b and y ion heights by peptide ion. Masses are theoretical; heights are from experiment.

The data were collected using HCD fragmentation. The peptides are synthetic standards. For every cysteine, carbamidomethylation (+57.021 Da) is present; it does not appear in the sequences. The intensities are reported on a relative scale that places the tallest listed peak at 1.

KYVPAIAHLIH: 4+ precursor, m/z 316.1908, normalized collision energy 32
(156.077, 1.000) y1
(391.234, 0.389) b3
(260.156, 0.304) y4++
(269.161, 0.264) y2
(590.341, 0.226) y5
(295.674, 0.205) y5++
(382.245, 0.205) y3
(292.166, 0.179) b2
(519.304, 0.140) y4
(352.216, 0.098) y6++
(387.735, 0.075) y7++
(774.462, 0.052) y7
(291.176, 0.047) y8+++
(703.425, 0.044) y6
(488.287, 0.038) b4
(235.147, 0.017) y6+++

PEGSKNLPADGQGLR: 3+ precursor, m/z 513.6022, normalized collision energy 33
(813.421, 1.000) y8
(407.214, 0.473) y8++
(530.305, 0.466) y5
(716.369, 0.416) y7
(645.331, 0.415) y6
(227.103, 0.164) b2
(726.378, 0.156) b7
(499.251, 0.135) b5
(721.373, 0.115) y14++
(656.852, 0.095) y13++
(363.693, 0.094) b7++
(284.124, 0.092) b3
(926.505, 0.088) y9
(345.224, 0.084) y3
(613.294, 0.083) b6
(1040.548, 0.069) y10
(175.119, 0.065) y1
(371.156, 0.052) b4
(473.283, 0.051) y4
(307.151, 0.043) b6++
(412.219, 0.030) b8++
(584.825, 0.029) y11++
(505.251, 0.026) b10++
(447.738, 0.023) b9++
(463.756, 0.021) y9++
(288.203, 0.011) y2
(894.468, 0.010) b9
(533.762, 0.008) b11++
(597.791, 0.005) b12++
(250.129, 0.004) b5++
(1009.495, 0.004) b10
(323.169, 0.003) y6++

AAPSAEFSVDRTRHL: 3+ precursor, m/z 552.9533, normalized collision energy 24
(757.889, 1.000) y13++
(709.363, 0.314) y12++
(143.081, 0.262) b2
(665.847, 0.207) y11++
(630.328, 0.076) y10++
(565.807, 0.061) y9++
(341.709, 0.023) y5++
(492.273, 0.021) y8++
(240.134, 0.017) b3
(132.102, 0.013) y1
(327.166, 0.011) b4
(793.408, 0.010) y14++
(682.411, 0.008) y5
(269.161, 0.008) y2
(398.203, 0.007) b5
(448.757, 0.006) y7++
(763.379, 0.004) b14++

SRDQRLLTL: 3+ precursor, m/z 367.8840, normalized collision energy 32
(322.167, 1.000) b5++
(132.102, 0.407) y1
(359.167, 0.360) b3
(378.709, 0.337) b6++
(435.251, 0.277) b7++
(485.775, 0.074) b8++
(233.150, 0.067) y2
(487.226, 0.054) b4
(244.140, 0.035) b2

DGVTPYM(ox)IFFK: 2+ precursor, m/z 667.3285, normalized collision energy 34
(147.113, 1.000) y1
(272.124, 0.557) b3
(961.485, 0.474) y7
(481.246, 0.472) y7++
(373.172, 0.428) b4
(294.181, 0.285) y2
(441.250, 0.282) y3
(554.334, 0.143) y4
(864.432, 0.141) y6
(173.056, 0.126) b2
(531.770, 0.108) y8++

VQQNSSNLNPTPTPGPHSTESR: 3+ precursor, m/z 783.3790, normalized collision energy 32
(1165.560, 1.000) y11
(967.459, 0.773) y9
(484.233, 0.687) y9++
(228.134, 0.474) b2
(1363.660, 0.319) y13
(583.283, 0.243) y11++
(682.334, 0.185) y13++
(262.151, 0.169) y2
(870.406, 0.119) y8
(579.273, 0.116) y5
(813.385, 0.110) y7
(871.427, 0.101) b8
(407.196, 0.088) y7++
(356.193, 0.088) b3
(739.355, 0.074) y14++
(1478.723, 0.065) b14
(175.119, 0.064) y1
(435.707, 0.062) y8++
(1068.507, 0.062) y10
(1266.607, 0.059) y12
(492.241, 0.058) y4
(534.757, 0.057) y10++
(1477.703, 0.055) y14
(996.972, 0.052) y19++
(758.343, 0.047) b7
(470.236, 0.044) b4
(716.332, 0.043) y6
(633.807, 0.042) y12++
(644.300, 0.039) b6
(939.951, 0.036) y18++
(1043.993, 0.035) b20++
(358.670, 0.030) y6++

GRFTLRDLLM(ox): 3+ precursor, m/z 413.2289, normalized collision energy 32
(423.733, 1.000) b7++
(480.275, 0.297) b8++
(166.053, 0.217) y1
(536.817, 0.095) b9++
(462.246, 0.038) b4
(214.130, 0.033) b2
(366.219, 0.032) b6++
(959.542, 0.015) b8
(575.330, 0.013) b5
(279.137, 0.012) y2
(361.198, 0.011) b3

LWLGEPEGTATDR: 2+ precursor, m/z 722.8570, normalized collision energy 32
(846.395, 1.000) y8
(300.171, 0.758) b2
(1032.459, 0.557) y10
(1145.543, 0.489) y11
(175.119, 0.170) y1
(620.300, 0.152) y6
(423.701, 0.133) y8++
(975.438, 0.073) y9
(413.255, 0.060) b3
(470.276, 0.039) b4
(749.342, 0.037) y7
(599.319, 0.036) b5
(462.231, 0.032) y4
(391.194, 0.022) y3
(563.278, 0.018) y5
(290.146, 0.017) y2
(666.315, 0.011) y12++
(1331.623, 0.010) y12
(573.275, 0.009) y11++
(696.372, 0.003) b6
(488.223, 0.003) y9++